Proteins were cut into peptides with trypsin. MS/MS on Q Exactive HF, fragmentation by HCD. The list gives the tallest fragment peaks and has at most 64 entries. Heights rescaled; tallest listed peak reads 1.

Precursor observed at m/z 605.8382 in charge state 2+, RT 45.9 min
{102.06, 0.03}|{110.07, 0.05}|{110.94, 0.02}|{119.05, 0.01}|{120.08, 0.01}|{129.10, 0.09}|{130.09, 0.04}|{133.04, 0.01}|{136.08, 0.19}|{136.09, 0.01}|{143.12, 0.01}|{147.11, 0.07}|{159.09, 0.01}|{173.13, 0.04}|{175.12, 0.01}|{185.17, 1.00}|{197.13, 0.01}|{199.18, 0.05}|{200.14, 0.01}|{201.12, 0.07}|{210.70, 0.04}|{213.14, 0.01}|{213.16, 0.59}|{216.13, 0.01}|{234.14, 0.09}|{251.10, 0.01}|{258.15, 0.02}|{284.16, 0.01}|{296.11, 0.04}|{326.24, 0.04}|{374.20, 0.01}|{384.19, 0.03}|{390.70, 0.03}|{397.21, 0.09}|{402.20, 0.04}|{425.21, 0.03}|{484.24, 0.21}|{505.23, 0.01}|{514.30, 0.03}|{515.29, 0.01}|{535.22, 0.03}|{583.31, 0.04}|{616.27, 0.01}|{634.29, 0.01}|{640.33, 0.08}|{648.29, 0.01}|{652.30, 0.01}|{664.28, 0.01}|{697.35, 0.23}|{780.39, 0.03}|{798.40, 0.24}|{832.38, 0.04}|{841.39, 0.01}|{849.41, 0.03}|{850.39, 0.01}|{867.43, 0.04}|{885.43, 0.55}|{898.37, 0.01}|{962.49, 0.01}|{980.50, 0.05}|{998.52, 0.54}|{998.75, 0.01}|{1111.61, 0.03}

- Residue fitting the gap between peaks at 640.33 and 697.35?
  Observed difference: 57.02. Matching residue: glycine (G). Residue mass: 57.02.

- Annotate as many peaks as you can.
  {"129.10": "y1-H2O", "130.09": "y1-NH3", "136.08": "imm. Y", "147.11": "y1", "173.13": "internal-IS-CO", "185.17": "a2", "201.12": "internal-IS", "213.16": "b2", "216.13": "y2-H2O", "234.14": "y2", "251.10": "internal-SY", "326.24": "b3", "390.70": "y8-H2O++", "397.21": "y3", "484.24": "y4", "583.31": "y5", "640.33": "y6", "697.35": "y7", "780.39": "y8-H2O", "798.40": "y8", "867.43": "y9-H2O", "885.43": "y9", "980.50": "y10-H2O", "998.52": "y10", "1111.61": "y11"}

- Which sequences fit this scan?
  1. VIISTGGVSYSK (99%)

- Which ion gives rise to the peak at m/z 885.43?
  The peak at m/z 885.43 is the ion y9, which here means the last 9 residues (STGGVSYSK), charge 1+.

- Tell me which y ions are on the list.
  y1, y2, y3, y4, y5, y6, y7, y8, y9, y10 and y11.

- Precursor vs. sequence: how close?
  Expected m/z 605.8375; deviation +1.1 ppm.